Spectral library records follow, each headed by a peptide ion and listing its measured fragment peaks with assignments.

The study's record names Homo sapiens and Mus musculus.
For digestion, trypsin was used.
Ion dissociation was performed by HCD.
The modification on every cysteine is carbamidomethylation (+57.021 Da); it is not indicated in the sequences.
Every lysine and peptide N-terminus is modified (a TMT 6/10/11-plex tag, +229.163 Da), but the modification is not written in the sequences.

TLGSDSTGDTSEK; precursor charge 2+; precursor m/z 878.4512
176.159 8
178.300 7
186.152 7
188.160 6
230.169 100 tag ion
287.191 9
303.222 12 a1
331.217 37 b1
376.275 47 y1
416.305 7 a2
428.232 7
444.301 13 b2
501.326 9 b3
505.318 11 y2
572.345 6
592.353 9 y3
693.397 28 y4
703.381 23 b5
745.361 9
791.406 9 y5-NH3
798.398 19
815.429 55
846.943 43
856.942 13
866.450 7
869.947 13 prec-NH3++
948.530 21
966.490 7 y7
1053.529 10 y8
1054.527 23
1063.510 13 b9
1064.511 20
1312.595 8 y11
1313.615 13
1426.696 11
1527.715 8
1598.778 15
1599.773 23
1601.786 17
1602.786 19
Certainty: confident, 99%

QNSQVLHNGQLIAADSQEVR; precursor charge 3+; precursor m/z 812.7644
110.071 77 H immonium
175.118 41 y1
230.170 56 tag ion
252.108 29 HN internal
274.186 36 y2
358.228 18 b1
400.278 14
472.269 17 b2
518.790 28 b7++
535.272 32
559.304 25 b3
575.814 18 b8++
576.314 31
604.323 27 b9++
612.834 17
613.334 17
618.319 81 y5
654.850 15
659.364 24 a4
660.342 24
668.352 40 b10++
683.428 19
687.361 100 b4
725.399 17
749.294 23
758.431 30 a5
764.433 50
773.431 23
786.428 97 b5
804.382 24 y7
871.515 19 a6
875.416 53 y8
899.511 91 b6
988.500 44 y9
989.503 45 y9 13C
1101.582 34 y10
1286.659 22 y12
1287.661 41
1400.710 22 y13
1401.717 29 y13 13C
Certainty: confident, 99%

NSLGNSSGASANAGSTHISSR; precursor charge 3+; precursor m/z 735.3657
110.071 23 H immonium
159.076 22 AS internal
175.118 22 y1
214.081 20
230.170 33 tag ion
300.166 17 y5++
344.211 28 b1
349.183 59 y3
387.718 17
392.709 25
401.716 34
427.220 31
427.718 33
431.244 48 b2
456.227 20
456.726 22
458.235 17 y9++
462.266 48 y4
464.736 21
465.238 34
544.328 62 b3
599.327 37 y5
601.349 64 b4
700.373 21 y6
715.392 100 b5
717.414 18
784.409 19 b6-H2O
787.391 22
788.411 16
802.422 33 b6
844.424 85 y8
889.458 27 b7
915.460 65 y9
946.477 46 b8
1012.482 15 y10-NH3
1017.509 23 b9
1029.505 60 y10
1100.540 29 y11
1187.571 24 y12
1188.568 34 y12 13C
Certainty: confident, 99%